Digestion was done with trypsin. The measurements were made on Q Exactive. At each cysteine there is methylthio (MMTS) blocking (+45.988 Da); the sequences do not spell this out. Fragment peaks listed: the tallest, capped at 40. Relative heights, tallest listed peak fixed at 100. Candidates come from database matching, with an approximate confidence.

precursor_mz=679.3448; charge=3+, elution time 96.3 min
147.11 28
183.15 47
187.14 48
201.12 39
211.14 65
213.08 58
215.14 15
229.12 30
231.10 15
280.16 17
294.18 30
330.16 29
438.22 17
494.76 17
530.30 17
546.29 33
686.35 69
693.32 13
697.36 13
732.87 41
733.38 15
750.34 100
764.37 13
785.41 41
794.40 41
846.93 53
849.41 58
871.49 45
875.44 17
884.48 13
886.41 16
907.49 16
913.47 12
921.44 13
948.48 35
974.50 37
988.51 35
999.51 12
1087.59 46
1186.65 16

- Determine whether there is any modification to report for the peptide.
  Yes. To be listed: acetylation on the N-terminus.

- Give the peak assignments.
  147.11 is y1; 213.08 is b2-H2O; 231.10 is b2; 294.18 is y2; 330.16 is internal TLD; 697.36 is y11 2+; 732.87 is y12 2+; 794.40 is y6; 846.93 is y14 2+; 907.49 is y7

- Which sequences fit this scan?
  [+42.0106]-STLDIAEDNKIKNEEFK
Est. probability: 99%

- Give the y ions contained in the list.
  y1, y2, y6, y7, y11, y12 and y14.

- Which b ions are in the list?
  b2.

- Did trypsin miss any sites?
  Number missed: 2, directly after K10 and K12.

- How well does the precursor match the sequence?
  The calculated m/z is 679.3443, so the error is +0.8 ppm.